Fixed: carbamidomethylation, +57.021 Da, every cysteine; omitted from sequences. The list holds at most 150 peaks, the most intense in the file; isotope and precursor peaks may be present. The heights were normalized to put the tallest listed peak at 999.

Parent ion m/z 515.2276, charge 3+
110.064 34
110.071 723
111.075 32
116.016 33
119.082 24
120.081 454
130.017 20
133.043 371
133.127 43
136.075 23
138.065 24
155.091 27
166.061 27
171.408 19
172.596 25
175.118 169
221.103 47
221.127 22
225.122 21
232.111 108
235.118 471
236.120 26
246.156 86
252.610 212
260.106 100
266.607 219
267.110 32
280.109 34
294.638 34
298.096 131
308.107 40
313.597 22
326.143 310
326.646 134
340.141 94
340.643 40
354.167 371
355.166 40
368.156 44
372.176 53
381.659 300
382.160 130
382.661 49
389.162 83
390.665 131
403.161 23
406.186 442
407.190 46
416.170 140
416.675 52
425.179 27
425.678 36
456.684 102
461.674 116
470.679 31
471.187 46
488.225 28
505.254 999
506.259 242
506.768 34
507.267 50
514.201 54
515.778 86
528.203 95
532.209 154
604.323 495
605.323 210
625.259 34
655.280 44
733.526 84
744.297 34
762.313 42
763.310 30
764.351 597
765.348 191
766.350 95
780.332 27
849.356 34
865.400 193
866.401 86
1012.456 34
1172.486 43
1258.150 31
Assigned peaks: 175.118 is y1, 246.156 is y2, 406.186 is y3, 505.254 is y4, 604.323 is y5, 764.351 is y6, 865.400 is y7, 1012.456 is y8, 1172.486 is y9, 655.280 is y10++, 235.118 is b2, 372.176 is b3, 532.209 is b4, 266.607 is b4++, 340.141 is b5++, 390.665 is b6++, 470.679 is b7++, 389.162 is y3-NH3, 488.225 is y4-NH3, 354.167 is b3-H2O, 762.313 is b6-H2O, 381.659 is b6-H2O++, 461.674 is b7-H2O++, 232.111 is internal CV-CO, 260.106 is internal CV, 280.109 is internal CF-CO, 298.096 is internal HC, 308.107 is internal CF, 110.071 is Imm-H, 120.081 is Imm-F, 133.043 is Imm-C(cam), 111.075 is Imm-H iso1, 236.120 is b2 iso1, 267.110 is b4++ iso1, 340.643 is b5++ iso1, 355.166 is b3-H2O iso1, 382.160 is b6-H2O++ iso1, 382.661 is b6-H2O++ iso2, 407.190 is y3 iso1, 506.259 is y4 iso1, 507.267 is y4 iso2, 605.323 is y5 iso1, 763.310 is b6-H2O iso1, 765.348 is y6 iso1, 766.350 is y6 iso2, 866.401 is y7 iso1
Possible peptides:
#1 HPHCFTCVVCAR (0.99)
PTMs: only the fixed ones | Elemental formula: C64H98N22O17S3 | Calculated monoisotopic mass: 1542.6642 Da | Precursor error: -2.1 ppm | Explained intensity: 80% | Bonds covered: 10 of 11 | From protein: Zyxin (ZYX, Q15942) | Protein's organism: Homo sapiens | Neutral mass: 1542.661 Da | Order not shown by the fragments: H1-P2

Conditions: Sampled organism(s): Homo sapiens. Sample conditions: strain: HCA2-hTert; material: primary fibroblasts; genotype: wild type; treatment: heavy SILAC labeling (13C6 Arg, 13C6 Lys); time: 4 days of labeling; medium: SILAC MEM with 15% dialyzed FBS; setting: confluent quiescent culture; fraction: 7. The data were collected using HCD fragmentation.